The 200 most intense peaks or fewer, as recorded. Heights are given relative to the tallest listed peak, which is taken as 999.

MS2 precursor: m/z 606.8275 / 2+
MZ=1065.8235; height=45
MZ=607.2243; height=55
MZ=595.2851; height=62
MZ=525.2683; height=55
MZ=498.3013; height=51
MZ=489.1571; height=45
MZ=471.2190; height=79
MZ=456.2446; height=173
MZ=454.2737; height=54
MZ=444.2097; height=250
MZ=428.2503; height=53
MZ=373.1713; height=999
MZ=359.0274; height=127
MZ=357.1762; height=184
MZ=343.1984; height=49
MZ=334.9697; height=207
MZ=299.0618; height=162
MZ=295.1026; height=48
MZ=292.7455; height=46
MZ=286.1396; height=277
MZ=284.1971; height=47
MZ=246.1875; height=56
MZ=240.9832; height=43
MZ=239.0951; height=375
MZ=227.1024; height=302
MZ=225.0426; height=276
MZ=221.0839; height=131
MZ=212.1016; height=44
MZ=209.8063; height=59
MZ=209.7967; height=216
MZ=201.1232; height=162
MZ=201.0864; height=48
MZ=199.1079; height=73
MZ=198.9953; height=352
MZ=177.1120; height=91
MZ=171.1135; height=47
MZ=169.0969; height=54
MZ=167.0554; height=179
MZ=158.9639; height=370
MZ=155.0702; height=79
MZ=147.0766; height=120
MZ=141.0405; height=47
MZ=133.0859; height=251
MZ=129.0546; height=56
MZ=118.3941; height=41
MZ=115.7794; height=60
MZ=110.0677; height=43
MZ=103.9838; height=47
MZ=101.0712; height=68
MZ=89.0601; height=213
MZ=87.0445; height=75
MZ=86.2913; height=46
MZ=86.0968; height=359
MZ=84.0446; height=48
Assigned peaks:
* 84.0446 = imm E-H2O
* 86.0968 = imm L/I
* 147.0766 = y2
* 284.1971 = LVA internal
* 286.1396 = b3
* 373.1713 = y4
* 428.2503 = a5
* 444.2097 = y5
* 456.2446 = b5
Best candidate: GDLVAISIAPEGA (90%)
Mods: none; Elemental formula: C53H89N13O19; Calculated mass: 1211.6398 Da; Explained intensity: 31%; Cleavages seen: 5 of 12; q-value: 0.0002; Protein match: Putative Pyridoxamine 5'-phosphate oxidase (NVIE_023120, A0A060HSW4); Location: 113-125; Measured neutral mass: 1211.640 Da; Order taken from the database: G1-L3, V4-A5, I6-I8, P10-E11, G12-A13

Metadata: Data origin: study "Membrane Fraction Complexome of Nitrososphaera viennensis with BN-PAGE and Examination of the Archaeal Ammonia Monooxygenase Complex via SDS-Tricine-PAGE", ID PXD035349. Species of origin: Nitrososphaera viennensis EN76. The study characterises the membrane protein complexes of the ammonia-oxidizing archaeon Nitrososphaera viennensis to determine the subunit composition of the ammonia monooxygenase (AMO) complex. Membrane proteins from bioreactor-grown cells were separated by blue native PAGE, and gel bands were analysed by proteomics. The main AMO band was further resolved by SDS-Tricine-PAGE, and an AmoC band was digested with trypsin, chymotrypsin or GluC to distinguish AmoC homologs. Protein digestion was performed with trypsin. Spectra were acquired on Q Exactive HF. The peak lists were processed by MaxQuant, which moves fragments of known charge to their 1+ m/z.